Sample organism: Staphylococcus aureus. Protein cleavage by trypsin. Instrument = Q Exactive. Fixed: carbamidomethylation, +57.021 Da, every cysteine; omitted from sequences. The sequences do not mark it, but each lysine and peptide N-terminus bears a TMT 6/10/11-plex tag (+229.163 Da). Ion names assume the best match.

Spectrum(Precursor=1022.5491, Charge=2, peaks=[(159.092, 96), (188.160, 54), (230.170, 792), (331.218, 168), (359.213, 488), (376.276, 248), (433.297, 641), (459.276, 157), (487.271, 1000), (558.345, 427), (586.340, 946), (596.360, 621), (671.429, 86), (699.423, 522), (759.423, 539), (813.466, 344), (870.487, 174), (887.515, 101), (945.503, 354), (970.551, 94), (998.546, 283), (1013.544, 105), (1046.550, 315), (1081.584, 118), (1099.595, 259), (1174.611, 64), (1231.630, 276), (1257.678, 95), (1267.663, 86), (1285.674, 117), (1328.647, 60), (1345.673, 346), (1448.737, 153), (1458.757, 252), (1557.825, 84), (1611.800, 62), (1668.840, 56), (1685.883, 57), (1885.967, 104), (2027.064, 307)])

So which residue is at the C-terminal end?
Residue: lysine (K).

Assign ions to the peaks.
| m/z | ion |
|---|---|
| 376.276 | y1 +K |
| 433.297 | y2 +G |
| 596.360 | y3 +Y |
| 759.423 | y4 +Y |
| 945.503 | y5 +W |
| 1046.550 | y6 +T |
| 1174.611 | y7 +Q |
| 1231.630 | y8 +G |
| 1345.673 | y9 +N |
| 1458.757 | y10 +I |
| 1557.825 | y11 +V |
| 1685.883 | y12 +Q |
| 359.213 | b1 +E |
| 487.271 | b2 +Q |
| 586.340 | b3 +V |
| 699.423 | b4 +I |
| 813.466 | b5 +N |
| 870.487 | b6 +G |
| 998.546 | b7 +Q |
| 1099.595 | b8 +T |
| 1285.674 | b9 +W |
| 1448.737 | b10 +Y |
| 1611.800 | b11 +Y |
| 1328.647 | y9-NH3 |
| 1081.584 | b8-H2O |
| 1267.663 | b9-H2O |
| 331.218 | a1 |
| 459.276 | a2 |
| 558.345 | a3 |
| 671.429 | a4 |
| 970.551 | a7 |
| 1257.678 | a9 |
| 1013.544 | precursor-H2O++ |
| 159.092 | immonium W |
| 230.170 | whole tag |

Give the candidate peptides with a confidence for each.
EQVINGQTWYYGK
Estimated confidence: firm, 99%
Could also be: none found

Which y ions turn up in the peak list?
y1, y2, y3, y4, y5, y6, y7, y8, y9, y10, y11 and y12.

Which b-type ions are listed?
b1, b2, b3, b4, b5, b6, b7, b8, b9, b10 and b11.

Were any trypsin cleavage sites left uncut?
No.

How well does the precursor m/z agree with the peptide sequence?
With a calculated m/z of 1022.5488, the error comes to +0.3 ppm.